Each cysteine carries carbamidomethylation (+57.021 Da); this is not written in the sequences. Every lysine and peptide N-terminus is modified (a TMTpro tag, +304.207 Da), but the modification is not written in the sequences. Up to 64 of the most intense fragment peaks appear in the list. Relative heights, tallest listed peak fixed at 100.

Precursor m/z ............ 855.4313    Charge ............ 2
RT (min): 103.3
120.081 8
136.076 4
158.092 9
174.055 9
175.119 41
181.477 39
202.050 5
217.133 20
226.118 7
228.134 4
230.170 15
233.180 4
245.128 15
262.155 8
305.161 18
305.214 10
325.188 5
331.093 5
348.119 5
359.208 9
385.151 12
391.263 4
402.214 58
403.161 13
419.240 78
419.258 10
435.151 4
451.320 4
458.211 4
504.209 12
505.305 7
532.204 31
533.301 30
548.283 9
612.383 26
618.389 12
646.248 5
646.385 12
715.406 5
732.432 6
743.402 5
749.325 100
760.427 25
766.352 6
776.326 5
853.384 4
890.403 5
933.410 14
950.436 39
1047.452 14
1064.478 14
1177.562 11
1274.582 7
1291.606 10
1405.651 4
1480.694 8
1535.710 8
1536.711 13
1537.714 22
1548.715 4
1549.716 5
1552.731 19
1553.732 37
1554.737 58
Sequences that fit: {"NNLNPSW(diox)EPFR": "probable"}
Modifications: dioxidation on W7; Molecular formula: C70[13C]7H113N19[15N]2O23; Monoisotopic mass: 1708.8494 Da; Mass error: -0.8 ppm; Share of listed intensity explained: 65%; Bond coverage: 9 of 10; Residues whose order the peaks leave open: P9-F10
Ions assigned: 749.325 [y5-17], 419.240 [y3], 402.214 [y3-17], 175.119 [y1], 950.436 [y7], 532.204 [PSW(diox)E internal], 533.301 [b2], 760.427 [b4], 217.133 [PF-28 internal], 305.161 [y2-17], 245.128 [PF internal], 1047.452 [y8-17], 1064.478 [y8], 933.410 [y7-17], 403.161 [PSW(diox) internal], 385.151 [PSW(diox)-18 internal], 646.385 [b3], 618.389 [a3], 1177.562 [y9], 305.214 [intact tag], 419.258 [b1], 158.092 [y1-17], 548.283 [y4], 120.081 [immonium F], 505.305 [a2], 732.432 [a4], 766.352 [y5], 776.326 [PSW(diox)EPF internal], 348.119 [W(diox)E internal], 743.402 [b4-17], 325.188 [LNP internal], 391.263 [a1], 435.151 [SW(diox)E internal], 853.384 [y6], 228.134 [NL internal]

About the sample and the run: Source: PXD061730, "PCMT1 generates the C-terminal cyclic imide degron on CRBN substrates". The study covers Homo sapiens and Mus musculus. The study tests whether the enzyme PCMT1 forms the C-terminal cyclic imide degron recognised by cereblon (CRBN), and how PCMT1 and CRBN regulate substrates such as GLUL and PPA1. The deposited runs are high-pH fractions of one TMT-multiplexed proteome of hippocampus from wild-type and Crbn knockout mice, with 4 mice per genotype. Experimental condition: run type: fraction series; material: hippocampus; tmt channels: wild type and Crbn knockout mice (4 each); fraction: 14. Proteins were subjected to digestion with trypsin. Fragment spectra were generated by HCD and measured on Orbitrap Eclipse.